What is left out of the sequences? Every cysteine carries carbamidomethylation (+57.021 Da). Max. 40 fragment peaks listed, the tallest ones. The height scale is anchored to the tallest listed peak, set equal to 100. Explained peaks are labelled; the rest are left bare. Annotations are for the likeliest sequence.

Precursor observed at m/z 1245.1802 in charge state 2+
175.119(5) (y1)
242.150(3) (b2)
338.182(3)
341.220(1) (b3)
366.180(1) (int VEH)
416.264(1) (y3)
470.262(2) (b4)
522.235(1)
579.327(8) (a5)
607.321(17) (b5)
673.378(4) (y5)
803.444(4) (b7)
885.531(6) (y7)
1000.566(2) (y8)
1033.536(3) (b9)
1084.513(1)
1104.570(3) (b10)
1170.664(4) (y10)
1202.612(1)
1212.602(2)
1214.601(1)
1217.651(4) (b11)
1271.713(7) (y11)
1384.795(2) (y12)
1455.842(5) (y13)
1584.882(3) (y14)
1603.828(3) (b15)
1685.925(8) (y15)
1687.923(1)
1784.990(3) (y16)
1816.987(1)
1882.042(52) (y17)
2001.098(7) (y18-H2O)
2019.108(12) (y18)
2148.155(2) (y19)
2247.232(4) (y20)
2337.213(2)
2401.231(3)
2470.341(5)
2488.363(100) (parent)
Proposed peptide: LQVEHPVTEAITGLDLVAWQIR with an M+1 precursor
Match probability: 99%
Alternatives: -
Modifications: none
Observed mass: 2488.346 Da (M+1 peak)
Residues whose order the peaks leave open: L1-Q2, G13-L14, L16-V17, A18-W19, Q20-I21

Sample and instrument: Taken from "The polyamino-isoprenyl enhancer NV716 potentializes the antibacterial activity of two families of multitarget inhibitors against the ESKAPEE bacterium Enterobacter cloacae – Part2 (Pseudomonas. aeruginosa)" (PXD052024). The sample material stems from Pseudomonas aeruginosa BWHPSA046. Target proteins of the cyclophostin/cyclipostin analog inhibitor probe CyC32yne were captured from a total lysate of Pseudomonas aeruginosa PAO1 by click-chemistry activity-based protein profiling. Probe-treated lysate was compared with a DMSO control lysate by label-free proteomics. The sample: strain: PAO1; material: total cell lysate; extract: streptavidin enrichment of desthiobiotin-clicked proteins. Enzyme used for proteolysis: trypsin. Instrument for these spectra: Q Exactive Plus. The peak lists were processed by MaxQuant, which moves fragments of known charge to their 1+ m/z.